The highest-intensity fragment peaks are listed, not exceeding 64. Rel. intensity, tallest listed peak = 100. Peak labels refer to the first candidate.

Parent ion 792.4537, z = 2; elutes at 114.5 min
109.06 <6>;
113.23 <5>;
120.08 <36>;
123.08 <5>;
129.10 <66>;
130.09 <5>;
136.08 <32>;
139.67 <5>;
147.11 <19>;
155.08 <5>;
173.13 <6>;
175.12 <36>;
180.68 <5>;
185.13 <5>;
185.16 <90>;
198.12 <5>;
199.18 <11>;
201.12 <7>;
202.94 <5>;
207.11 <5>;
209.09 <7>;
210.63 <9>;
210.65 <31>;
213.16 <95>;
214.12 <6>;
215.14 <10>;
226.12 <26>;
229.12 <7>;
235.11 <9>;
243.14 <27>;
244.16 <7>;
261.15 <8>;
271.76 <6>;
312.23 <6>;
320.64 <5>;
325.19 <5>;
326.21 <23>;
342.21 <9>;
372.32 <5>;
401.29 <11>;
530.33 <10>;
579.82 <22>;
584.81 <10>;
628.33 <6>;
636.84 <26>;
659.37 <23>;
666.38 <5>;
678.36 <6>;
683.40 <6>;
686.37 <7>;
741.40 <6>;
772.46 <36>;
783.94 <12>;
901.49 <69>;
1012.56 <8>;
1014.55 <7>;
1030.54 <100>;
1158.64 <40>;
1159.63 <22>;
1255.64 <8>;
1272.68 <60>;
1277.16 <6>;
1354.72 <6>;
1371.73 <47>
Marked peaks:
- 1030.54: y8
- 213.16: b2
- 185.16: a2
- 901.49: y7
- 1272.68: y10
- 1371.73: y11
- 1158.64: y9
- 772.46: y6
- 175.12: y1
- 243.14: int. NK
- 636.84: y10(2+)
- 659.37: y5
- 579.82: y9(2+)
- 783.94: precursor-17(2+)
- 401.29: y3
- 530.33: y4
- 342.21: b6(2+)
- 1255.64: y10-17
- 686.37: y11(2+)
- 628.33: y10-17(2+)
- 1354.72: y11-17
- 312.23: b3
- 214.12: int. VN
- 683.40: b6
- 666.38: b6-17
First choice: IVVNKEEIEELLR
Assignment confidence: confident
Formula: C70H122N18O23
Precursor mass error: -0.1 ppm
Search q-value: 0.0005
Observed mass: 1582.893 Da

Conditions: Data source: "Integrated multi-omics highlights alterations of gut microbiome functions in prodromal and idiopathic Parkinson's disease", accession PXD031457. Recorded for this sample: organism: human gut metagenome; material: feces; clinical group: idiopathic REM sleep behaviour disorder. Digestion enzyme: trypsin. Source instrument: Q Exactive HF.